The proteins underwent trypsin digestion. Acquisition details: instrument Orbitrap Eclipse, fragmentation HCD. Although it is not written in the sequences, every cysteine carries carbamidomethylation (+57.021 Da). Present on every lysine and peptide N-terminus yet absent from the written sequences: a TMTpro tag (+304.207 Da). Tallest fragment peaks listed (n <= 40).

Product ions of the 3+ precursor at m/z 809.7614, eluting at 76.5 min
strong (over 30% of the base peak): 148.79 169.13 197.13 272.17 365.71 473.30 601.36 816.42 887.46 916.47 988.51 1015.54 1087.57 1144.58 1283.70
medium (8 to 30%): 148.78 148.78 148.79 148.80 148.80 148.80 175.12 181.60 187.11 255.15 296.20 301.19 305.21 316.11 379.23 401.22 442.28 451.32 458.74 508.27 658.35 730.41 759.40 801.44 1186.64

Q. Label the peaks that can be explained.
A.
b6 916.47
b8 1144.58
y13 1283.70
y10 988.51
y8 816.42
b3 601.36
b2 473.30
y2 272.17
y11 1087.57
internal PV 197.13
internal PV-CO 169.13
y9 887.46
b7 1015.54
b4 730.41
b5 801.44
internal PVV 296.20
y4 442.28
y7 759.40
y1 175.12
y6 658.35
internal EAD 316.11
tag ion 305.21
y2-NH3 255.15
y12 1186.64

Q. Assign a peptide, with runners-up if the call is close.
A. PAQEADVEPVVTAGTSEAVPR - 99%

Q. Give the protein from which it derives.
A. TraB domain-containing protein (Trabd, Q99JY4), residues 7 to 27; it is shared, with other genes numbering 1.

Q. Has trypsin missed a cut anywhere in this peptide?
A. No.